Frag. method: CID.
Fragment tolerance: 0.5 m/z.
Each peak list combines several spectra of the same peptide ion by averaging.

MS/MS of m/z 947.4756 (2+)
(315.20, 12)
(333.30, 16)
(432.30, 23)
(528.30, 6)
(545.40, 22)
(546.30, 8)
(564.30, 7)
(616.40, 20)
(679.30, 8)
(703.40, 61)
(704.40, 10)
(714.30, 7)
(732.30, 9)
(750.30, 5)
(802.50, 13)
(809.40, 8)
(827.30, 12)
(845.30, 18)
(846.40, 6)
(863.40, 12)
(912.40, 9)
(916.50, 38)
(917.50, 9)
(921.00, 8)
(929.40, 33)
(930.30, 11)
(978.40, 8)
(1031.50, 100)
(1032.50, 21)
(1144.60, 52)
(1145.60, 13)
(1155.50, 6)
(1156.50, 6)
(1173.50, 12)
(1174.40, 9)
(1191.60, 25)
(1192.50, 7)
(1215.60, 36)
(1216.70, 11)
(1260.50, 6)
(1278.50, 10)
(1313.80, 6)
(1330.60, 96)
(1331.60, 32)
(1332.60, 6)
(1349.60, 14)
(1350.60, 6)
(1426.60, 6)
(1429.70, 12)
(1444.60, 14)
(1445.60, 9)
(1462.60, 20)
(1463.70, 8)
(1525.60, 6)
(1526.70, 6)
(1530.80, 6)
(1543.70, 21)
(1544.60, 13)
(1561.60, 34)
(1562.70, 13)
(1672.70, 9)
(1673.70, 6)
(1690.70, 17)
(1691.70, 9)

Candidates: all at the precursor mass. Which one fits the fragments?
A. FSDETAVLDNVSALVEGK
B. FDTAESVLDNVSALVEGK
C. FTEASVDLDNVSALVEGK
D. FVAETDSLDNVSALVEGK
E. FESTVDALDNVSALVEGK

E
Matching the b and y ions to the spectrum gives 19 for A, 21 for B, 19 for C, 18 for D and 25 for E.

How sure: very high
Fragment assignments: 333.30 y3; 432.30 y4; 545.40 y5; 616.40 y6; 703.40 y7; 802.50 y8; 916.50 y9; 1031.50 y10; 1144.60 y11; 1215.60 y12; 1330.60 y13; 1429.70 y14; 1530.80 y15; 809.40 y16^2; 564.30 b5; 679.30 b6; 750.30 b7; 863.40 b8; 978.40 b9; 1191.60 b11; 1278.50 b12; 1349.60 b13; 1462.60 b14; 1561.60 b15; 1690.70 b16; 315.20 y3-H2O; 528.30 y5-NH3; 1313.80 y13-NH3; 732.30 b7-H2O; 845.30 b8-H2O; 1173.50 b11-H2O; 1260.50 b12-H2O; 1444.60 b14-H2O; 1543.70 b15-H2O; 1672.70 b16-H2O; 704.40 y7 isotope; 846.40 b8-H2O isotope; 917.50 y9 isotope; 1032.50 y10 isotope; 1145.60 y11 isotope; 1174.40 b11-H2O isotope; 1192.50 b11 isotope; 1216.70 y12 isotope; 1331.60 y13 isotope; 1350.60 b13 isotope; 1445.60 b14-H2O isotope; 1463.70 b14 isotope; 1544.60 b15-H2O isotope; 1562.70 b15 isotope; 1691.70 b16 isotope